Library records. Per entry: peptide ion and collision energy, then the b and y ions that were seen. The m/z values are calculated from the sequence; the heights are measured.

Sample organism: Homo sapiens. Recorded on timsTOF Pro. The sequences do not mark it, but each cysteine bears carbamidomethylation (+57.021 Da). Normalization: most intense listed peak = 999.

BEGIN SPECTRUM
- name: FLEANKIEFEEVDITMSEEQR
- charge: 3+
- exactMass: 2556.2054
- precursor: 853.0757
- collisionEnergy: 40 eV
303.178, 508 y2+; 390.202, 625 b3+; 432.220, 456 y3+; 461.239, 491 b4+; 546.790, 362 b9++; 561.263, 538 y4+; 575.282, 508 b5+; 611.311, 859 b10++
648.295, 502 y5+; 675.832, 263 b11++; 779.335, 905 y6+; 782.880, 742 b13++; 816.461, 461 b7+; 839.422, 520 b14++; 880.383, 999 y7+; 889.946, 427 b15++
945.504, 666 b8+; 993.467, 748 y8+; 1063.504, 467 b18++; 1084.512, 427 y18++; 1092.572, 263 b9+; 1108.494, 520 y9+; 1149.034, 391 y19++; 1205.576, 765 y20++
1207.562, 228 y10+; 1221.615, 286 b10+; 1350.658, 140 b11+; 1449.726, 438 b12+
END SPECTRUM

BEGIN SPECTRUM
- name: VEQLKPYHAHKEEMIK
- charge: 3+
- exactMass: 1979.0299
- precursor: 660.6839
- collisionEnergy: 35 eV
357.177, 955 b3+; 777.417, 538 y6+; 812.437, 121 y13++; 914.476, 867 y7+; 940.988, 571 y15++; 985.514, 274 y8+; 995.531, 812 b8+; 1203.627, 999 b10+
END SPECTRUM

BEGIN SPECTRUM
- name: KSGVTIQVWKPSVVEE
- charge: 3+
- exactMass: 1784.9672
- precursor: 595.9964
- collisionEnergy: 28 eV
586.356, 717 b6+; 656.375, 897 b12++; 705.909, 999 b13++; 714.414, 376 b7+; 755.443, 589 b14++; 757.417, 384 y13++; 813.483, 521 b8+; 819.964, 734 b15++
973.499, 171 y8+; 999.562, 478 b9+; 1127.657, 487 b10+
END SPECTRUM

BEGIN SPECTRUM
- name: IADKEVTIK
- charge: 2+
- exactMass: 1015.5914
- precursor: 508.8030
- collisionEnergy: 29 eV
361.245, 434 y3+; 428.250, 323 b4+; 460.313, 585 y4+; 557.293, 500 b5+; 589.356, 413 y5+; 656.361, 168 b6+; 717.451, 172 y6+; 757.409, 262 b7+
832.477, 872 y7+; 870.493, 237 b8+; 903.515, 999 y8+
END SPECTRUM

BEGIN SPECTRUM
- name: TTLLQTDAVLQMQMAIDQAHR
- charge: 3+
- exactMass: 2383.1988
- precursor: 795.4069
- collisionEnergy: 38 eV
203.103, 652 b2+; 312.178, 693 y2+; 429.271, 265 b4+; 471.235, 564 y8++; 511.274, 639 y4+; 557.329, 387 b5+; 600.784, 727 y10++; 626.300, 530 y5+
721.356, 741 y12++; 739.385, 510 y6+; 770.890, 999 y13++; 810.422, 272 y7+; 844.441, 720 b8+; 863.922, 795 y15++; 914.446, 129 y16++; 941.462, 748 y8+
978.475, 693 y17++; 1035.017, 754 y18++; 1069.521, 530 y9+; 1091.559, 503 y19++; 1200.561, 564 y10+; 1328.620, 380 y11+; 1441.704, 462 y12+
END SPECTRUM

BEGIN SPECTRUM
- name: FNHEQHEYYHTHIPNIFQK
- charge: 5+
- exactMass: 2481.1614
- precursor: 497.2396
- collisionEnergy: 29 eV
268.166, 416 y4++; 397.172, 501 b6++; 422.240, 404 y3+; 461.694, 424 b7++; 528.220, 101 b4+; 543.225, 999 b8++; 649.367, 257 y5+; 656.279, 241 b5+
793.338, 299 b6+; 812.340, 385 b12++; 859.504, 43 y7+; 922.380, 245 b7+; 1085.443, 198 b8+
END SPECTRUM

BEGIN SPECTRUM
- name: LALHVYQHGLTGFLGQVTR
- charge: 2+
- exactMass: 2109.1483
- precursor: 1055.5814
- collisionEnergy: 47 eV
435.271, 515 b4+; 534.340, 969 b5+; 825.462, 747 b7+; 877.489, 444 y8+; 962.521, 686 b8+; 978.537, 515 y9+; 1019.542, 717 b9+; 1132.626, 454 b10+
1148.642, 535 y11+; 1233.674, 464 b11+; 1285.701, 999 y12+; 1576.823, 434 y14+
END SPECTRUM